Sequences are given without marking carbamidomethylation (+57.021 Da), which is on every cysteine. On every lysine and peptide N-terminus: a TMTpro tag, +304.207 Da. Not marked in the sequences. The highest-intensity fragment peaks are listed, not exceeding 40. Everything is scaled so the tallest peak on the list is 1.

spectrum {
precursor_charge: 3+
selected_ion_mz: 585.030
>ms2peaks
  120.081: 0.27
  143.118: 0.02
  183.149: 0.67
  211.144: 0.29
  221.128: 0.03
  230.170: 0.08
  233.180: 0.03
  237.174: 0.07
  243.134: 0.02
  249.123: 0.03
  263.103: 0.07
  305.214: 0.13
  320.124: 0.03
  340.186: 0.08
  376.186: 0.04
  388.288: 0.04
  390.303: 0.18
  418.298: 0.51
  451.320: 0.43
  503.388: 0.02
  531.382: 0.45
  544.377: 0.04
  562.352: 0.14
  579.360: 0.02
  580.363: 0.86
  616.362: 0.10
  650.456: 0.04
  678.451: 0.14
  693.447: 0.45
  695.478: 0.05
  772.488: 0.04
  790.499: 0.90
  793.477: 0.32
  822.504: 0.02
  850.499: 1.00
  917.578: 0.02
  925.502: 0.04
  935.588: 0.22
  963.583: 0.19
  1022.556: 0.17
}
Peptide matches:
1. ILFDGIPLEK, 0.99
Molecular formula: C71[13C]14H139N13[15N]4O21
Matched intensity: 92%
From protein: Methylmalonyl-CoA mutase, mitochondrial (MUT, A0A9F2R2I6)
Protein positions: 170-179
Observed mass: 1752.068 Da
Residues the ladder does not order: none
Peak assignments: y(1) (451.320); y(2) (580.363); y(3) (693.447); y(4) (790.499); b(1) (418.298); b(2) (531.382); b(3) (678.451); b(4) (793.477); b(5) (850.499); b(6) (963.583); y(2)-H2O (562.352); y(4)-H2O (772.488); a(1) (390.303); a(2) (503.388); a(3) (650.456); a(5) (822.504); a(6) (935.588); prec-NH3+++ (579.360); internal IP-CO (183.149); internal IP (211.144); internal LE (243.134); internal FD (263.103); internal FDG (320.124); internal PLE (340.186); internal LFD (376.186); Imm-F (120.081); cleaved tag (305.214)

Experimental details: Sample source (organism): Python bivittatus. Recorded for this sample: material: heart ventricle tissue; mixed: pooled feeding timepoints (TMT multiplex). Protein digestion was performed with trypsin. The instrument was Q Exactive HF-X. Peaks come from MaxQuant's processed lists, in which most multiply charged fragments are given as 1+.